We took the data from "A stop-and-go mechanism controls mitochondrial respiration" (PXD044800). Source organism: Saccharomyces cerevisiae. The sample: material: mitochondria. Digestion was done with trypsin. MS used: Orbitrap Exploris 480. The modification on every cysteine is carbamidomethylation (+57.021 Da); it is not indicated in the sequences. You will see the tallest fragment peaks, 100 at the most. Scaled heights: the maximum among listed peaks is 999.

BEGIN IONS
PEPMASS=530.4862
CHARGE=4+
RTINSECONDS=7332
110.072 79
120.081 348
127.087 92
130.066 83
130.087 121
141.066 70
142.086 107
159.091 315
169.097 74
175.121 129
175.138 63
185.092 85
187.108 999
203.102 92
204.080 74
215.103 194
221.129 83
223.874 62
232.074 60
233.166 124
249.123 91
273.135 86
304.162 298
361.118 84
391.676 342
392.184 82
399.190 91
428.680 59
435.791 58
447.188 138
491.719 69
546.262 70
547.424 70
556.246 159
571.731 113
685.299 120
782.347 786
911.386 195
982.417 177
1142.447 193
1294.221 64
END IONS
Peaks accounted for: 175.121 y_1 +R; 304.162 y_2 +E; 556.246 y_4 +HD; 685.299 y_5 +E; 782.347 y_6 +P; 391.676 y_6^2; 911.386 y_7 +E; 982.417 y_8 +A; 491.719 y_8^2; 1142.447 y_9 +C; 571.731 y_9^2; 215.103 b_2 +DV; 447.188 y_7-H2O^2; 399.190 b_4-H2O; 546.262 b_5-H2O; 187.108 a_2; 185.092 internal TT-H2O; 203.102 internal TT; 204.080 internal CA-CO; 221.129 internal TF-CO; 232.074 internal CA; 249.123 internal TF; 361.118 internal CAE; 110.072 imm. H; 120.081 imm. F; 159.091 imm. W
Top candidate: DVTTFLNWCAEPEHDER, very high
Chemical formula: C91H131N25O32S
Calculated mass: 2117.9113 Da
Error: +2.1 ppm
Intensity explained: 82%
Backbone bonds with an ion: 9 of 16
Protein's organism: Saccharomyces cerevisiae
Stretches of unproven order: D1-V2, T3-W8, H14-D15